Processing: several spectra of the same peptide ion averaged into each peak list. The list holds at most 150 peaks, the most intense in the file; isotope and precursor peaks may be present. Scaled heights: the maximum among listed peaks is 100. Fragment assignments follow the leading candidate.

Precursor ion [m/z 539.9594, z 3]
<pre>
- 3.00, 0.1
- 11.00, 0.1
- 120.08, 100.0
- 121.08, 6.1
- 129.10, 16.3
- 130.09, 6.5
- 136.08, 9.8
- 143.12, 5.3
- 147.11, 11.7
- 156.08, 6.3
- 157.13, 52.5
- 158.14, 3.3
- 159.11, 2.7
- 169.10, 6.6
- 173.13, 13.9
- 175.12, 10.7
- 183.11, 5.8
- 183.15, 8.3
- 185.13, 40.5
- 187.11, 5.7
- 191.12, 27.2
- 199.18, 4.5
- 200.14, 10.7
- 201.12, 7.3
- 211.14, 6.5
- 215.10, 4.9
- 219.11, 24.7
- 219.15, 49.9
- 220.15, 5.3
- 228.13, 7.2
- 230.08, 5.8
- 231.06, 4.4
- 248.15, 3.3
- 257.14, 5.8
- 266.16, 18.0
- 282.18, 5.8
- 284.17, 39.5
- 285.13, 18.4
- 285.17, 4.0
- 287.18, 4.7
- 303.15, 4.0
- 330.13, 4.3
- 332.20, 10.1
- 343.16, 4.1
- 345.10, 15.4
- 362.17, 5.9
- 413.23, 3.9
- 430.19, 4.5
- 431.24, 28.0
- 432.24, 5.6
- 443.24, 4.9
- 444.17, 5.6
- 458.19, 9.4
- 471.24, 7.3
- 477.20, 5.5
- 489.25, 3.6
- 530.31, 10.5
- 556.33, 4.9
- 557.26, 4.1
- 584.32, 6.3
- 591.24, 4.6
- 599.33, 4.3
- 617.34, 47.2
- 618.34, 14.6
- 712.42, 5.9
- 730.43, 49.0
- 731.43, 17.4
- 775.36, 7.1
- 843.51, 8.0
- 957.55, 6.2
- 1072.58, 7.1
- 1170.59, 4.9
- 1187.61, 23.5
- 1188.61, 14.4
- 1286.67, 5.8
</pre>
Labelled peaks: y1 = 147.11, y2 = 284.17, y3 = 431.24, y4 = 530.31, y5 = 617.34, y6 = 730.43, y7 = 843.51, y8 = 957.55, y9 = 1072.58, y11 = 1286.67, b2 = 185.13, b3 = 332.20, b7 = 775.36, y1-H2O = 129.10, y1-NH3 = 130.09, y2-H2O = 266.16, y3-H2O = 413.23, y5-H2O = 599.33, y6-H2O = 712.42, a2 = 157.13, internal-SV-CO = 159.11, internal-SV-H2O = 169.10, internal-LS-CO = 173.13, internal-LS-H2O = 183.11, internal-SV = 187.11, internal-AF-CO = 191.12, internal-NI-CO = 200.14, internal-LS = 201.12, internal-VD = 215.10, internal-AF = 219.11, internal-NI = 228.13, internal-DN = 230.08, internal-DD = 231.06, internal-FH-CO = 257.14, internal-FH = 285.13, internal-VDD = 330.13, internal-DNI = 343.16, internal-DDN = 345.10, internal-FVD = 362.17, internal-VDDN = 444.17, internal-DDNI = 458.19, internal-SVFH = 471.24, internal-FVDD = 477.20, imm(F) = 120.08, imm(F) 13C = 121.08, a2 13C = 158.14, y2 13C = 285.17, y3 13C = 432.24, y5 13C = 618.34, y6 13C = 731.43
Peptide call: IAFVDDNILSVFHK, probability 0.99
Matched intensity: 79%; Residues the ladder does not order: I1-A2, V4-D5

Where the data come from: The sample was obtained from Escherichia coli. The experiment used HCD for fragmentation.